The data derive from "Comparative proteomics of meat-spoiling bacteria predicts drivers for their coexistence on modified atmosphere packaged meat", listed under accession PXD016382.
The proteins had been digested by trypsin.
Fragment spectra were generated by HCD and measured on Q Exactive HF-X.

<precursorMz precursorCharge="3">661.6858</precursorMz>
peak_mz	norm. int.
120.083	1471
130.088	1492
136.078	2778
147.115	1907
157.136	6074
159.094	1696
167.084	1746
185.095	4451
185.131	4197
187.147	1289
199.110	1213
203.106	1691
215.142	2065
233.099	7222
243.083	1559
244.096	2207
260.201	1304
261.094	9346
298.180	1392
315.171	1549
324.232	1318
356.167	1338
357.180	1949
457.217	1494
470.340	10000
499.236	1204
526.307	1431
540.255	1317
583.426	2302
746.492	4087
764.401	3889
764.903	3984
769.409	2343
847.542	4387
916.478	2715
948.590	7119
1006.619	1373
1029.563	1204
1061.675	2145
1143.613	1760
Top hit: LAGDVPTWNLFGWHIEK, confident
Chemical formula: C95H135N23O24 | Theoretical neutral mass: 1982.0050 Da | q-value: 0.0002 | Source protein: PTS trehalose transporter subunit IIBC (CNY62_07265, A0A1D2LGH0) | Position in protein: 213-229 | Protein's organism: Brochothrix thermosphacta | Observed mass: 1982.036 Da | Order not fixed by the main ion series: L1-A2, G3-D4, P6-W8, G12-W13, H14-E16
Fragment matches: 147.115: y1, 526.307: y4, 769.409: y6, 916.478: y7, 1029.563: y8, 1143.613: y9, 764.401: y12^2, 185.131: b2, 357.180: b4, 130.088: y1-NH3, 157.136: a2, 244.096: internal AGD, 298.180: internal VPT, 499.236: internal PTWN, 120.083: immonium F, 159.094: immonium W, 764.903: y12^2 M+1
Likely interfering peptide: EMITTYLPLLK (2+), giving 260.201: y2, 261.094: b2, 470.340: y4, 583.426: y5, 746.492: y6, 847.542: y7, 948.590: y8, 1061.675: y9